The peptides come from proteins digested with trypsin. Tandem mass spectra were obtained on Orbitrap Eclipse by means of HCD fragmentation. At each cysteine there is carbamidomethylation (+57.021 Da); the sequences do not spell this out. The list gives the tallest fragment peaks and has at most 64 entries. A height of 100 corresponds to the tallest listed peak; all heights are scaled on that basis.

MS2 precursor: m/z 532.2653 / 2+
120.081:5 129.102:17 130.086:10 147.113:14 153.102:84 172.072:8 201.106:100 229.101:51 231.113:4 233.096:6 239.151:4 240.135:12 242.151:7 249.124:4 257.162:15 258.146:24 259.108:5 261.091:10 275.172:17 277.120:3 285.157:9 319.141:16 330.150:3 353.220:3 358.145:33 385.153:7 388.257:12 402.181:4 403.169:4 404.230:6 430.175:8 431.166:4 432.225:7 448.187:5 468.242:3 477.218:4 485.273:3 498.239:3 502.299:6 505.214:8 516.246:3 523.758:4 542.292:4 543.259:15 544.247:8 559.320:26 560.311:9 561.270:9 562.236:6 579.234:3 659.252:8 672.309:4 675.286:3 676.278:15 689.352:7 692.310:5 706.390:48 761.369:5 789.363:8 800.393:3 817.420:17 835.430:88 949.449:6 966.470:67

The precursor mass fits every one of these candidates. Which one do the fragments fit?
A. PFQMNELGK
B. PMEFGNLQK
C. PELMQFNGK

B (PMEFGNLQK).

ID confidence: confident, 99%
Fragment assignments:
ion	m/z
a2	201.106
y7	835.430
y8	966.470
b2	229.101
y6	706.390
b3	358.145
y5	559.320
y2-NH3	258.146
y1-H2O	129.102
y7-H2O	817.420
y2	275.172
FGN internal	319.141
y2-H2O	257.162
b6	676.278
y1	147.113
y3	388.257
ME internal	261.091
y1-NH3	130.086
GNL internal	285.157
b6-NH3	659.252
b4	505.214
b7	789.363
GN internal	172.072
FGNL internal	432.225
LQ internal	242.151
b5	562.236
y8-NH3	949.449
y4	502.299
ME-CO internal	233.096
EFGN internal	448.187
Imm-F	120.081
EF-H2O internal	259.108
a7	761.369
y5-NH3	542.292
precursor-NH3++	523.758
a4	477.218
EF-CO internal	249.124
y4-NH3	485.273
a3	330.150
EF internal	277.120